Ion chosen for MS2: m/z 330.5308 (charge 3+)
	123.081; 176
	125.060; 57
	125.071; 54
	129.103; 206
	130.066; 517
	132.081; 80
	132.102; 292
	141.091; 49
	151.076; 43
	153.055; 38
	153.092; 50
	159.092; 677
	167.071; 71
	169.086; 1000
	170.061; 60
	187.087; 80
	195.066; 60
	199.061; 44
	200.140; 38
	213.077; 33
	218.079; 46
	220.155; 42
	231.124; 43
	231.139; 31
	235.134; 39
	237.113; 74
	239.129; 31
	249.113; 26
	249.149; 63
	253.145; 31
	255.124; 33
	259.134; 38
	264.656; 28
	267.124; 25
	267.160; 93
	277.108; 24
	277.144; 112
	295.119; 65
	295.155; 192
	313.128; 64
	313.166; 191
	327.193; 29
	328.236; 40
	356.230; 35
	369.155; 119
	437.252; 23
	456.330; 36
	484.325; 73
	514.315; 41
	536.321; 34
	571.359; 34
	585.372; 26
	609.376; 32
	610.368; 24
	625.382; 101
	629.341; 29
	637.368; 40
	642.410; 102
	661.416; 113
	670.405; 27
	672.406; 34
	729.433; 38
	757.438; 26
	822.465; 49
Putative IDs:
- KAKGVWSTL (very strong, 99%)
Formula: C46H76N12O12 | Theoretical neutral mass: 988.5706 Da | Error: +0.0 ppm | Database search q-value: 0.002 | Species: Homo sapiens
Peak labels:
* 132.102 = y1
* 159.092 = Imm-W
* 200.140 = b2
* 327.193 = b6-NH3(2+)
* 328.236 = b3
* 456.330 = a5
* 484.325 = b5
* 642.410 = a6
* 670.405 = b6
* 757.438 = b7

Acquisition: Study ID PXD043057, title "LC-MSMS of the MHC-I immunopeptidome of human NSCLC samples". The sample under study is from Homo sapiens. Sample details: material: lung tumor tissue; clinical group: non-small cell lung carcinoma; extract: MHC class I immunoprecipitation (W6/32), eluted peptides. No digest: the peptides were measured without adding a protease. Measured on orbitrap.